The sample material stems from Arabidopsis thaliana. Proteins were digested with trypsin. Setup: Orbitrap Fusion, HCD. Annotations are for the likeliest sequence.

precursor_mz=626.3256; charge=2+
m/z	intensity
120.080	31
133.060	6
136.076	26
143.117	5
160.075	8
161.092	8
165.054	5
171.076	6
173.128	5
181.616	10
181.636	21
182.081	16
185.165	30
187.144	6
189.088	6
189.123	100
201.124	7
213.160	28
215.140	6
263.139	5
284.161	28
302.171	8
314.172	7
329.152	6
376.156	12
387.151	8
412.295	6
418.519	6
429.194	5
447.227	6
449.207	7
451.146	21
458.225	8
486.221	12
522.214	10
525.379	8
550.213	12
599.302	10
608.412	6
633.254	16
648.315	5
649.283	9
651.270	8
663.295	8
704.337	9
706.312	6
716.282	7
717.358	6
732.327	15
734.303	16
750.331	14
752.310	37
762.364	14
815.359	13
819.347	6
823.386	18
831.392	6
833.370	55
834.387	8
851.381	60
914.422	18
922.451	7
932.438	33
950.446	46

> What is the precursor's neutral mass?
Applying (m/z − 1.00728) × 2 yields 1250.637 Da.

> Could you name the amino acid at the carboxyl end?
Alanine, written A.

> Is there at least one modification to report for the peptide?
None.

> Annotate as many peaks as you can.
ion	m/z
y2 +VA	189.123
b2 +TS	189.088
b3 +L	302.171
b7	752.310
b8 +V	851.381
b9 +V	950.446
b2-H2O	171.076
b3-H2O	284.161
b4-H2O	447.227
b7-H2O	734.303
b8-H2O	833.370
b9-H2O	932.438
a2	161.092
a8	823.386
a9	922.451
int(SL-CO)	173.128
int(VI-CO)	185.165
int(SL)	201.124
int(VI)	213.160
int(DVV)	314.172
int(GDDV)	387.151
int(YGDD)	451.146
immonium Y	136.076

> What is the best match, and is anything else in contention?
TSLYGDDVVIVA
Reliability: 0.99

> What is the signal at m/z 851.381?
m/z 851.381 = b8; the first 8 residues (TSLYGDDV), charge 1+.

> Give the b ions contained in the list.
b2, b3, b7, b8 and b9.